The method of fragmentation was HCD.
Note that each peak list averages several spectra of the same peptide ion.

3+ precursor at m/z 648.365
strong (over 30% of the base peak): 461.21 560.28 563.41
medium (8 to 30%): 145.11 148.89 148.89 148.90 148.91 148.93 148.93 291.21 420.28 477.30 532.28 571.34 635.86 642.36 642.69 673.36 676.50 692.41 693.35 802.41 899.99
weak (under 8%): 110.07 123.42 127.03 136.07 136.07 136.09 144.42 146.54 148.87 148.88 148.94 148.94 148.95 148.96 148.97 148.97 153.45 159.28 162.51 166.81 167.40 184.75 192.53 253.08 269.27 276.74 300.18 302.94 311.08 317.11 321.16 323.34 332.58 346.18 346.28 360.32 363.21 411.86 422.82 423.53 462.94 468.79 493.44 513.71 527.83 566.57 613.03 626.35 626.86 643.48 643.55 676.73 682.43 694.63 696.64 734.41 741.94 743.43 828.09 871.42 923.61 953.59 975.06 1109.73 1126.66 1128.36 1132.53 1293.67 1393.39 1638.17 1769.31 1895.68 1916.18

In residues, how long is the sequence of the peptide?
13 residues in total.

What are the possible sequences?
[iTRAQ4plex]-SNDVIESTNYLK[iTRAQ4plex]K[iTRAQ4plex]
ID confidence: 0.99
Other candidates: none in contention

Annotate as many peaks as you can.
291.21: y1, 563.41: y2, 676.50: y3, 420.28: y4++, 953.59: y5, 477.30: y5++, 527.83: y6++, 571.34: y7++, 635.86: y8++, 692.41: y9++, 741.94: y10++, 346.18: b2, 461.21: b3, 560.28: b4, 673.36: b5, 802.41: b6, 468.79: y5-NH3++, 626.86: y8-H2O++, 871.42: b7-H2O, 532.28: a4, 642.36: prec-H2O+++, 642.69: prec-NH3+++, 136.07: Y immonium, 145.11: cleaved tag

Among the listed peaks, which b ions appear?
b2, b3, b4, b5 and b6.